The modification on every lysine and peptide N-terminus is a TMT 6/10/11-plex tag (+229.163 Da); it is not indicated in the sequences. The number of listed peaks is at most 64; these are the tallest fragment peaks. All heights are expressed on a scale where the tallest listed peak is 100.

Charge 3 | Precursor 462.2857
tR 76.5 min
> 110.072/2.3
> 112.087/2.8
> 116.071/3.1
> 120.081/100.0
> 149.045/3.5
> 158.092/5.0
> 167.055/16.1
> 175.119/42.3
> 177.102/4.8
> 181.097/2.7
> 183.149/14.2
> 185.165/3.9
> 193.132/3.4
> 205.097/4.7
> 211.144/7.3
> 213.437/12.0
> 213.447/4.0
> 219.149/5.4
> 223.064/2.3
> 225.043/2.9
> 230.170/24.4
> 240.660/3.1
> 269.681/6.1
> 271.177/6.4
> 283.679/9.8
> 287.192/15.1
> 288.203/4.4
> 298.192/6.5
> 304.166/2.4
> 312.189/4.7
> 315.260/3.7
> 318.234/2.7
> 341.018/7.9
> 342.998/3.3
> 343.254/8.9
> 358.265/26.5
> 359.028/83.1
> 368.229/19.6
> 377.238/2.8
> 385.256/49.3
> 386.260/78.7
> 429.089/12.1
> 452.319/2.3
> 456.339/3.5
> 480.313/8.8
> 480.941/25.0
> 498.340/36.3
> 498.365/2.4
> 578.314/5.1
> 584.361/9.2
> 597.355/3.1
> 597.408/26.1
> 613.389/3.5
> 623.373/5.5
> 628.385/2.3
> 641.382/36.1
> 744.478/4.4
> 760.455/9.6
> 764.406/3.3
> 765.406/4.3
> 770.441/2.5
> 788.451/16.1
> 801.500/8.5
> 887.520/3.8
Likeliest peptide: GVPTGFVLPIR
Confidence: secure, 99%
Mods: only the fixed ones
Calculated monoisotopic mass: 1383.8441 Da
Error: -6.4 ppm
Matched intensity: 68%
Backbone bonds with an ion: 9 of 10
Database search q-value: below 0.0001
Species: Equus caballus
Order taken from the database: P3-T4
Peaks accounted for: 120.081 is F immonium | 386.260 is b2 | 385.256 is y3 | 175.119 is y1 | 498.340 is y4 | 641.382 is b5 | 358.265 is a2 | 597.408 is y5 | 230.170 is whole tag | 368.229 is y3-NH3 | 788.451 is b6 | 287.192 is b1 | 183.149 is LP-CO internal | 760.455 is a6 | 584.361 is b4 | 801.500 is y7 | 211.144 is LP internal | 271.177 is y2-NH3 | 623.373 is b5-H2O | 158.092 is y1-NH3 | 177.102 is GF-CO internal | 205.097 is GF internal | 288.203 is y2 | 744.478 is y6 | 887.520 is b7 | 613.389 is a5 | 193.132 is y3++ | 112.087 is R-NH3 immonium | 770.441 is b6-H2O | 304.166 is GFV internal

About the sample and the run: Organism(s): Equus caballus. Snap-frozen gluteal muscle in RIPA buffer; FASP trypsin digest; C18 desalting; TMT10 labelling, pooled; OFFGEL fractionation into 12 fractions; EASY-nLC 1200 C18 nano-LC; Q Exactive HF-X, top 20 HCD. Recorded for this sample: strain: Warmblood; material: gluteus medius muscle; mixed groups: myofibrillar myopathy and control horses in one TMT10 set; extract: RIPA buffer protein extract, tryptic peptides. Peptides were produced with trypsin as the protease.